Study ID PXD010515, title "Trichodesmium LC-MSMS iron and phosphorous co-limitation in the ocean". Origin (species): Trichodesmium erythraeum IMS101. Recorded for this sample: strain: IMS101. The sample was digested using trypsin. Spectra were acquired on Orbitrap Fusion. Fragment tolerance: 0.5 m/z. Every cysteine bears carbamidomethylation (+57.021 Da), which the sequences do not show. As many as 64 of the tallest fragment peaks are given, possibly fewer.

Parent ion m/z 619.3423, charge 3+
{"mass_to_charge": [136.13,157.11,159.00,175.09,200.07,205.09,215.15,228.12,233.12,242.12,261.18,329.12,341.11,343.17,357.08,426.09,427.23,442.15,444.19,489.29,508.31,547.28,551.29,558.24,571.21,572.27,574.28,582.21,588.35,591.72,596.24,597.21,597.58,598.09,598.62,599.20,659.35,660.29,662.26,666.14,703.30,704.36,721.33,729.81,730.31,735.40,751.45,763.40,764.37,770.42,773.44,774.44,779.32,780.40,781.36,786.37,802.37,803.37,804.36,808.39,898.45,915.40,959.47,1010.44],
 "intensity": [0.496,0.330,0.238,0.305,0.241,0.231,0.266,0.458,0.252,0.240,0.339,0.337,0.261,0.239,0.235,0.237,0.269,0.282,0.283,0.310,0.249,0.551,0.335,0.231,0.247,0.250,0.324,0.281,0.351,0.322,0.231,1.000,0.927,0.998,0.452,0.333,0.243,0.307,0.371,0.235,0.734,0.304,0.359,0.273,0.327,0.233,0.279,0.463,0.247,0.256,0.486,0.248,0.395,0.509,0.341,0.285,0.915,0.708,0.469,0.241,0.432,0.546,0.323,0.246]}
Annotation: 489.29: y4, 588.35: y5, 703.30: y6, 802.37: y7, 915.40: y8, 808.39: y16^2, 242.12: b2, 582.21: b6-NH3, 571.21: y5-NH3 or a6, 704.36: y6 M+1
Best hit: IQQATGLSAAIVDVNDLK
Confidence in the match: 0.90
Also possible: n/a
Molecular formula: C80H138N22O28
Calculated monoisotopic mass: 1855.0051 Da
Explained intensity: 18%
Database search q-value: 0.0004
Protein: F420-0:Gamma-glutamyl ligase (Tery_4381, Q10WK3)
Protein's organism: Trichodesmium erythraeum